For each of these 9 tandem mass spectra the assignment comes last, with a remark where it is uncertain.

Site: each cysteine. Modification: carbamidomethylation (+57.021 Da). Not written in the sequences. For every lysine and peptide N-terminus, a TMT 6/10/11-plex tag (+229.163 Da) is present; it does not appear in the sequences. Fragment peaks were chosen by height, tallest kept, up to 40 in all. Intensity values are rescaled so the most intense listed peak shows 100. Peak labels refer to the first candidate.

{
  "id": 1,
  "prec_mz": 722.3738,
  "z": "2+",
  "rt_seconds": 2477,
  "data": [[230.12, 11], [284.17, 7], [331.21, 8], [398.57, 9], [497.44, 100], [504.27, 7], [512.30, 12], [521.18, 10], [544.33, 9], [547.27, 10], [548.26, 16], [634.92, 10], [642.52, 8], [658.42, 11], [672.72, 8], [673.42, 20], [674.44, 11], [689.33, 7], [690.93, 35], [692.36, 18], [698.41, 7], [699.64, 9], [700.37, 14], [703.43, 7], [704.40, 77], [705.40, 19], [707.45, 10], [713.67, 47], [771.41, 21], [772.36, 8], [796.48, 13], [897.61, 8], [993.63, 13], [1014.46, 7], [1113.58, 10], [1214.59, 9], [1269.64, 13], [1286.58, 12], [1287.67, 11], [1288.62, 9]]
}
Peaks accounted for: {"y5": 547.27, "y7 +SH": 771.41, "y9 +NE": 1014.46, "y10 +V": 1113.58, "b1 +T": 331.21, "b3 +VN": 544.33, "b4 +E": 673.42, "b6 +SH": 897.61, "b10": 1269.64, "y10-H2O^2": 548.26, "precursor-H2O^2": 713.67, "b4+i": 674.44, "y7+i": 772.36}
First choice: TVNESHGSVER
Confidence: 99%
Other candidates: none close
Calculated mass: 1442.7317 Da | Explained intensity: 29% | Backbone bonds with an ion: 6 of 10 | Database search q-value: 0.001

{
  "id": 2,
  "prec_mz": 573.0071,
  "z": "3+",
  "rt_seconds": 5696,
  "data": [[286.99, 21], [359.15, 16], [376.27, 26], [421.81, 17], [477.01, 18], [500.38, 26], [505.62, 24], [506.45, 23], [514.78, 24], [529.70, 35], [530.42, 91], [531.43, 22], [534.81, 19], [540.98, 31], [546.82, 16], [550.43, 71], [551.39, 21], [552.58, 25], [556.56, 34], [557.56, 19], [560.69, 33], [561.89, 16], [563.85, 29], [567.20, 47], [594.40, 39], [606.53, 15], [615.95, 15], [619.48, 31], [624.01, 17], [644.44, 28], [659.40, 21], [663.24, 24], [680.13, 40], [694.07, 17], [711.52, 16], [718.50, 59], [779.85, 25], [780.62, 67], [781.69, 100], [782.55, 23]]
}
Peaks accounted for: {"y1 +K": 376.27, "y3 +PG": 530.42, "y4 +E": 659.40, "y7^2 +PSR": 500.38, "y9^2 +LV": 606.53, "y10^2 +F": 680.13, "b1 +E": 359.15, "b3 +FL": 619.48, "b4 +V": 718.50, "b7^2 +PSR": 529.70, "b8^2 +E": 594.40, "precursor-H2O^3": 567.20, "y3+i": 531.43}
First choice: EFLVPSREPGK
Confidence: 99%
Other candidates: none close
Calculated mass: 1715.9976 Da | Explained intensity: 38% | Backbone bonds with an ion: 7 of 10 | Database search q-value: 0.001

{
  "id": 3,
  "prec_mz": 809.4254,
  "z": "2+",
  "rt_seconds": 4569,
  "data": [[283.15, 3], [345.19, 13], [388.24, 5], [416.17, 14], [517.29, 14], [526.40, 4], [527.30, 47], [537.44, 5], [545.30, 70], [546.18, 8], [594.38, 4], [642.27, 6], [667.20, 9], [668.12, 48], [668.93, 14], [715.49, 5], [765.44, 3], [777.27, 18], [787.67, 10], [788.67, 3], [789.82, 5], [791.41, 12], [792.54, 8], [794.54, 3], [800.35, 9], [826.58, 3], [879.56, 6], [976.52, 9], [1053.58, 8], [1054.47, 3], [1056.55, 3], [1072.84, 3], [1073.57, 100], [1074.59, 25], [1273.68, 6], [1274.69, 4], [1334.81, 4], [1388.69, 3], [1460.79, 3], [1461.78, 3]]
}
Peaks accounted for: {"y6": 594.38, "y9 +SPT": 879.56, "y10 +P": 976.52, "y11 +P": 1073.57, "y11^2": 537.44, "y13 +AE": 1273.68, "b1 +D": 345.19, "b2 +A": 416.17, "b3 +E": 545.30, "b4 +P": 642.27, "b6 +PS": 826.58, "y11-NH3": 1056.55, "b3-H2O": 527.30, "a2": 388.24, "a3": 517.29, "precursor-H2O^2": 800.35, "b3+i": 546.18, "y11+i": 1074.59, "y13+i": 1274.69}
First choice: DAEPPSPTPAGPPR
Confidence: 99%
Other candidates: none close
Calculated mass: 1616.8361 Da | Explained intensity: 67% | Backbone bonds with an ion: 7 of 13 | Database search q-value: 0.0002

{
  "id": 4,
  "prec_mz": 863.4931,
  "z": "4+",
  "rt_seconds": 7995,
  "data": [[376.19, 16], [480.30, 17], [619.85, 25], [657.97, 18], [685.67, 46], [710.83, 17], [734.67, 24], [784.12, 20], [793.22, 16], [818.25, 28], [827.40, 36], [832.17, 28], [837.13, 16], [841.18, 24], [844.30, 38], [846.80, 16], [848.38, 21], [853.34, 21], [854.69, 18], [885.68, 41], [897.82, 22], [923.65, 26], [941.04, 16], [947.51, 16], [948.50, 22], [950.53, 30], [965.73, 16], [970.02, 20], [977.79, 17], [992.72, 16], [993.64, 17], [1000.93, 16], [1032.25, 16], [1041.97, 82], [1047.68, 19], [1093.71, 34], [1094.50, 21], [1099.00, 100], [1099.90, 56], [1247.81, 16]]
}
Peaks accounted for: {"y1 +K": 376.19, "y3 +LK": 846.80, "y4^2 +I": 480.30, "y11^2": 885.68, "y14^2 +PSQ": 1041.97, "b10^2": 685.67}
First choice: SMLRPLELSLPSQTSYSENEILKK
Confidence: 90%
Other candidates: none close
Calculated mass: 3449.9412 Da | Explained intensity: 21% | Backbone bonds with an ion: 5 of 23 | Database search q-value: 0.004

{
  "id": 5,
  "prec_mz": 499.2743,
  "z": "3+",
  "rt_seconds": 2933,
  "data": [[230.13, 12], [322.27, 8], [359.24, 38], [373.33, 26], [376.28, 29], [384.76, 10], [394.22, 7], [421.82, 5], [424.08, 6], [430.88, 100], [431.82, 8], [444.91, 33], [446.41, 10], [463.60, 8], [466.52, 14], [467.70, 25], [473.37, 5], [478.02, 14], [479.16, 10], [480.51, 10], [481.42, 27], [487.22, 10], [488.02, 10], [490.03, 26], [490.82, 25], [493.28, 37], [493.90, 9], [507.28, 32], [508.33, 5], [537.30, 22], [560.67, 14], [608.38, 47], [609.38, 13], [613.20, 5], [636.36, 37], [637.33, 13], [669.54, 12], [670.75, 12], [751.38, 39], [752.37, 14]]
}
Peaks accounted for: {"y1 +K": 376.28, "y2 +M": 507.28, "y3 +E": 636.36, "y4 +D": 751.38, "y5^2 +H": 444.91, "y6^2 +A": 480.51, "b3 +HGL": 537.30, "b4 +A": 608.38, "b5^2 +H": 373.33, "b6^2 +D": 430.88, "b8^2 +EM": 560.67, "y1-NH3": 359.24, "b6-H2O^2": 421.82, "precursor-H2O^3": 493.28, "y2+i": 508.33, "b4+i": 609.38, "y3+i": 637.33, "y4+i": 752.37}
First choice: HGLAHDEMK
Confidence: 99%
Other candidates: none close
Calculated mass: 1494.8019 Da | Explained intensity: 65% | Backbone bonds with an ion: 6 of 8 | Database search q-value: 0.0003

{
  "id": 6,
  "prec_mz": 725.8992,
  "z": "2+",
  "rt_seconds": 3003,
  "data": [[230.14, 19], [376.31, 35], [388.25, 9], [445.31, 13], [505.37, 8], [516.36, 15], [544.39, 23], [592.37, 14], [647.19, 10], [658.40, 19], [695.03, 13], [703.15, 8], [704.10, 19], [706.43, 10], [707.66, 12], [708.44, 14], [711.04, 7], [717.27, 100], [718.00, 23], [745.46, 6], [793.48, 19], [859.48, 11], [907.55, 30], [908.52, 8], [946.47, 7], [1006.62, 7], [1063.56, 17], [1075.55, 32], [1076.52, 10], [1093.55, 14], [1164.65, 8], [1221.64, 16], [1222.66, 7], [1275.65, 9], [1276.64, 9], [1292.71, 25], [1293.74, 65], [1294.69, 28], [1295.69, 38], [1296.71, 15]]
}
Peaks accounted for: {"y1 +K": 376.31, "y2 +E": 505.37, "y3 +S": 592.37, "y4 +N": 706.43, "y5 +S": 793.48, "y6 +N": 907.55, "y7 +V": 1006.62, "y8 +G": 1063.56, "y9 +T": 1164.65, "b2 +GT": 388.25, "b3 +G": 445.31, "b4 +V": 544.39, "b5 +N": 658.40, "b6 +S": 745.46, "b7 +N": 859.48, "b8 +S": 946.47, "b9 +E": 1075.55, "a4": 516.36, "precursor-H2O^2": 717.27, "y6+i": 908.52, "b9+i": 1076.52}
First choice: GTGVNSNSEK
Confidence: 99%
Other candidates: none close
Calculated mass: 1449.7829 Da | Explained intensity: 54% | Backbone bonds with an ion: 9 of 9 | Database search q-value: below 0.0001

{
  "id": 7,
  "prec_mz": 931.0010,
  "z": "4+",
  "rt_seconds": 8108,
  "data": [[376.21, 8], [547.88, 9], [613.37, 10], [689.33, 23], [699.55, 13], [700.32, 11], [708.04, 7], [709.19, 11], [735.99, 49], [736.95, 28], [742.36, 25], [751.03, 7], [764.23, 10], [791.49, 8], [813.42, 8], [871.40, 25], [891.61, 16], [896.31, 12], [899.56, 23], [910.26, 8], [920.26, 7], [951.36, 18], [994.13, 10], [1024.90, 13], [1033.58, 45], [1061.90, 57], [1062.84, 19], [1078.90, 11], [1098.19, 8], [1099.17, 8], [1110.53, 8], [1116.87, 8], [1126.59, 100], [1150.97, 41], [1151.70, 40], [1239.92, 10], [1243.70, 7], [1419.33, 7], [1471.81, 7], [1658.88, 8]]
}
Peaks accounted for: {"y1 +K": 376.21, "y10^2": 699.55, "y11^2 +E": 764.23, "y12^2 +V": 813.42, "y16^2": 1033.58, "y16^3": 689.33, "y17^2 +G": 1061.90, "y17^3": 708.04, "y18^2 +E": 1126.59, "y18^3": 751.03, "y22^3": 899.56, "y25^3 +EGP": 994.13, "b5": 742.36, "b6 +E": 871.40, "b12^2": 735.99, "b19^2": 1098.19, "y20^2 or b22^2": 1239.92}
First choice: GDINIEGPSMNIEGPDLNVEGPEGGLKGPK
Confidence: 90%
Other candidates: none close
Calculated mass: 3719.9649 Da | Explained intensity: 58% | Backbone bonds with an ion: 10 of 29 | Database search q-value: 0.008

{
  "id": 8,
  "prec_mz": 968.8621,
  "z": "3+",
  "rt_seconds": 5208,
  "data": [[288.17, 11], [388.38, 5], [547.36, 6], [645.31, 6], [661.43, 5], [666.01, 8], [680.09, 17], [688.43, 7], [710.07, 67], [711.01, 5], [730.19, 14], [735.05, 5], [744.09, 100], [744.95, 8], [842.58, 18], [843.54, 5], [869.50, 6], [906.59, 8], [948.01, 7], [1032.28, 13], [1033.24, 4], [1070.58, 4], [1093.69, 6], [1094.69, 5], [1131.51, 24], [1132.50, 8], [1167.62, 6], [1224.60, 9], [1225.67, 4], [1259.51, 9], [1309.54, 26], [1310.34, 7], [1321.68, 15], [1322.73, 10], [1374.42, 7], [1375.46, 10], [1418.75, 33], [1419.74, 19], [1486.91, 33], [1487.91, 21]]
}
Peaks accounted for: {"y2 +LR": 288.17, "y10": 1070.58, "y11 +P": 1167.62, "y12 +G": 1224.60, "y13 +P": 1321.68, "y13^2": 661.43, "y14 +P": 1418.75, "y14^2": 710.07, "y18^2": 906.59, "y21^2 +PPG": 1032.28, "y23^2 +PK": 1259.51, "b2 +GT": 388.38, "b4 +PK": 842.58, "b7 +PPG": 1093.69, "b7^2": 547.36, "b10^2 +PPA": 680.09, "b11 +Q": 1486.91, "b11^2": 744.09, "b14^2 +PPG": 869.50, "b23^2 or y24^2": 1309.54, "b4+i": 843.54, "b7+i": 1094.69, "y12+i": 1225.67, "y13+i": 1322.73, "y14+i": 1419.74, "b11+i": 1487.91}
First choice: GTPKPPGPPAQPPGPPNASSNPDLR
Confidence: 90%
Other candidates: none close
Calculated mass: 2903.5659 Da | Explained intensity: 79% | Backbone bonds with an ion: 10 of 24 | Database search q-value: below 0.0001

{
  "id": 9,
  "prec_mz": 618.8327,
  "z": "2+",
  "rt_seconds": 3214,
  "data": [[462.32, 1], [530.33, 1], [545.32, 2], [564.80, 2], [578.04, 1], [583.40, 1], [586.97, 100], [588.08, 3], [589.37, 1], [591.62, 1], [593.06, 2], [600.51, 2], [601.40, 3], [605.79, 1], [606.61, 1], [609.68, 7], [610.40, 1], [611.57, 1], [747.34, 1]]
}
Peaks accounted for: {"precursor-H2O^2": 609.68}
First choice: M(+15.99)LASQASAGR
Confidence: 60%
Other candidates: other (40%)

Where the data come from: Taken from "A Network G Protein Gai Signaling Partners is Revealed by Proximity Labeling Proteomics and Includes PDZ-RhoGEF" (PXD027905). This sample is of Homo sapiens origin. Protein cleavage by trypsin. For these measurements the instrument was Orbitrap Fusion and fragmentation was done by CID. Expect fragment mass errors of up to 0.5 m/z.